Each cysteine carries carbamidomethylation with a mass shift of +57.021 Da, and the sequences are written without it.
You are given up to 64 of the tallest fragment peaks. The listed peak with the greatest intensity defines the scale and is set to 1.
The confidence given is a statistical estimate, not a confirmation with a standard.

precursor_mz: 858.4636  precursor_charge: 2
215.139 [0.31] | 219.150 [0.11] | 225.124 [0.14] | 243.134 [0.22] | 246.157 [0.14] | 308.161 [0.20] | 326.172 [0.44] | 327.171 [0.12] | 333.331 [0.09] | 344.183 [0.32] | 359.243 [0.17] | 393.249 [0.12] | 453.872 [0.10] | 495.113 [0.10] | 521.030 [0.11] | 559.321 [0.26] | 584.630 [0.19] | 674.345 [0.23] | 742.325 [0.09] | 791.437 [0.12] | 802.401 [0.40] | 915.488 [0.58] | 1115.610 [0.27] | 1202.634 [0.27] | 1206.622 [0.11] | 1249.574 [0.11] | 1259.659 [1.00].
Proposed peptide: ELTIGSK[+72.0211]LQDAEIAR
Assignment confidence: 0.75
Neutral mass: 1714.913 Da
Annotation: 215.139: a2, 225.124: b2-H2O, 243.134: b2, 246.157: y2, 326.172: b3-H2O, 344.183: b3, 359.243: y3, 559.321: y5, 674.345: y6, 802.401: y7, 915.488: y8, 1115.610: y9, 1202.634: y10, 1259.659: y11

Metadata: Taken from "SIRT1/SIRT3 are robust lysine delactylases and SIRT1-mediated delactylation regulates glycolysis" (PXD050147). Source species: Homo sapiens. Conditions of this sample: strain: HepG2; material: cells; health: hepatoblastoma; genotype: SIRT1 knockout; extract: lysine lactylation peptide enrichment (pan anti-Kla). Proteolysis: trypsin. The mass spectrometer used was Q Exactive HF, with HCD as the fragmentation method.